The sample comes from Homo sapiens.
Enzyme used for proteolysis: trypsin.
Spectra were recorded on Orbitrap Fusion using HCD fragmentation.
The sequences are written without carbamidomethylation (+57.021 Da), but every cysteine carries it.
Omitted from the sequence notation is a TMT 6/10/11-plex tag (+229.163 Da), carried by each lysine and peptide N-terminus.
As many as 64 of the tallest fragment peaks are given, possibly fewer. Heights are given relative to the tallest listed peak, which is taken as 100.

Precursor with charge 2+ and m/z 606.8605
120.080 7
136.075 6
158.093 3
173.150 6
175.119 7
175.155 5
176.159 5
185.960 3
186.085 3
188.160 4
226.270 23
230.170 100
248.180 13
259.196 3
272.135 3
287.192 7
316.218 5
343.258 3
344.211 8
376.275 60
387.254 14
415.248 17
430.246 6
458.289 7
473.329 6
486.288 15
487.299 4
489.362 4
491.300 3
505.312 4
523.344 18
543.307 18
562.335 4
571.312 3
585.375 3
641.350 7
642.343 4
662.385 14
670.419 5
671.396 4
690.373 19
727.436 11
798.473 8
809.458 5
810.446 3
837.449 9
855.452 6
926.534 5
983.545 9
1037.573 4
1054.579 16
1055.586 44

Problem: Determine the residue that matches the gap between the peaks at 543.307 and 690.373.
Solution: The step is 147.066; phenylalanine (F) has residue mass 147.068 and matches it.

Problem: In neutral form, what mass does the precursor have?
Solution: 1211.706 Da, which is the difference m/z − 1.00728 multiplied by 2.

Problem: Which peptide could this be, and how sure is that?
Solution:
#1 GGAAGFFK: 99%

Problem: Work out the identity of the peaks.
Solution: 120.080 [imm. F], 230.170 [cleaved tag], 259.196 [a1], 287.192 [b1], 316.218 [a2], 344.211 [b2], 376.275 [y1], 387.254 [a3], 415.248 [b3], 458.289 [a4], 486.288 [b4], 523.344 [y2], 543.307 [b5], 662.385 [a6], 670.419 [y3], 690.373 [b6], 727.436 [y4], 798.473 [y5], 837.449 [b7], 926.534 [y7]

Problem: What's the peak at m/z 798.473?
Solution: m/z 798.473 is identified as y5, representing the last 5 residues (AGFFK), charge 1+.